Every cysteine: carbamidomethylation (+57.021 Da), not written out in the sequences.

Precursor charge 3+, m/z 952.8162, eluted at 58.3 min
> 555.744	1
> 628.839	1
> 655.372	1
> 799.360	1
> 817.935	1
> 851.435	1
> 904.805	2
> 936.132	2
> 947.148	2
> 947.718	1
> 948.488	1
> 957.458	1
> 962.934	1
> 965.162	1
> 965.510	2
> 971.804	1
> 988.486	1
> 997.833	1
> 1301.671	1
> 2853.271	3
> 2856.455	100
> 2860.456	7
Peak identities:
628.839  b13++
655.372  b6
817.935  b16++
851.435  y16++
947.148  p-NH3+++
2856.455  p
Hits:
1. KENVIAGESGGITQHIGAYGVTLDNGQK (confidence 0.60)

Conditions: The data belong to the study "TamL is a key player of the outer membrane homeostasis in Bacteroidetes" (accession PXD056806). Organism of origin: Flavobacterium johnsoniae. Recorded for this sample: medium: CYE medium. The proteins underwent trypsin digestion. Spectra were acquired on timsTOF Pro.